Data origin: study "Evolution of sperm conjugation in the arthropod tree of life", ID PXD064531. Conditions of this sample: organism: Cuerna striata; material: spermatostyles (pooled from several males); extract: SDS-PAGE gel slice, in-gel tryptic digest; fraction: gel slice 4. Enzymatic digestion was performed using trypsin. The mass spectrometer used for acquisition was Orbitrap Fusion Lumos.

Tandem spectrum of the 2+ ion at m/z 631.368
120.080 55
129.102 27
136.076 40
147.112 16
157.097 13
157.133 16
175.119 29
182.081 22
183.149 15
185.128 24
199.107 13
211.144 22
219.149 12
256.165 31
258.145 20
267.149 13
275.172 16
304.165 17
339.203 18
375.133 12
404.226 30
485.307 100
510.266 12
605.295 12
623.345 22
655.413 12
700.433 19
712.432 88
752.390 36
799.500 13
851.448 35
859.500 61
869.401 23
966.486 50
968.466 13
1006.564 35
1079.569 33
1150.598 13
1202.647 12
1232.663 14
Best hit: VGVFFGGLPIQK
ID confidence: almost certain, 99%
Runners-up: none close
Formula: C62H96N14O14
Cleavages seen: 8 of 11
Interpreted peaks: {"y4": 485.307, "y7": 712.432, "y8": 859.500, "immonium F": 120.080, "y9": 1006.564, "b3": 256.165, "a2": 129.102, "internal-LP": 211.144, "y2-NH3": 258.145, "internal-PIQ": 339.203, "internal-GVF": 304.165, "y1": 147.112, "y2": 275.172, "internal-LP-CO": 183.149, "b2": 157.097, "y6": 655.413}
Looks chimeric with: LALDVEIATYR (2+, m/z 632.35): y1 175.119, b2 185.128, y4 510.266, y5 623.345, y6 752.390, y8 966.486, y9 1079.569